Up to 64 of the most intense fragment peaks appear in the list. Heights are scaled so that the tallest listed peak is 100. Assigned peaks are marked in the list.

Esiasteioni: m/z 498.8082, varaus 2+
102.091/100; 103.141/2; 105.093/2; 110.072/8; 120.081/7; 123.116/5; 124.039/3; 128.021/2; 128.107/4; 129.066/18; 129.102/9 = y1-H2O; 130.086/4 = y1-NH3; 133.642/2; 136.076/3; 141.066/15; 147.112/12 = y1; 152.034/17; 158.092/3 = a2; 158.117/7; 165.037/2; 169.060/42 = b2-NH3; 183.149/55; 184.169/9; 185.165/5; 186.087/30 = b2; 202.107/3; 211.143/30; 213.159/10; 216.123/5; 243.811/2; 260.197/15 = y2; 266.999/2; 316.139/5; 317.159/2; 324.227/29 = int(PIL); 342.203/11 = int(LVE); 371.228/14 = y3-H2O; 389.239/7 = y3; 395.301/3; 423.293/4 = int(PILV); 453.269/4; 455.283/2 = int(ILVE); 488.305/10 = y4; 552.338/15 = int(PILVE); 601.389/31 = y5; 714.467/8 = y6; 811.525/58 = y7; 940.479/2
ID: GQPILVELK (99%)
PTMs: none
Theoretical neutral mass: 995.6015 Da
Precursor mass error: +0.3 ppm
Intensity explained: 48%
Cleavages seen: 7 of 8
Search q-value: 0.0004
Protein: LSM complex subunit LSM4 (LSM4, A0AAV5QVK3)
Protein positions: 12-20
Neutral mass: 995.602 Da
Stretches of unproven order: G1-Q2

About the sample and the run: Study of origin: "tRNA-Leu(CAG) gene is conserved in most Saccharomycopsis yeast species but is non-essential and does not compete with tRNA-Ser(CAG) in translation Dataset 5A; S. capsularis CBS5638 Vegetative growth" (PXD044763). Sample: Saccharomycopsis capsularis. Sample details: strain: CBS5638; material: cells; time: 3 days (vegetative growth); medium: YPD agar. The digesting enzyme was trypsin. Measured on Q Exactive. Where isotope peaks gave a fragment's charge, it was converted to its singly charged m/z.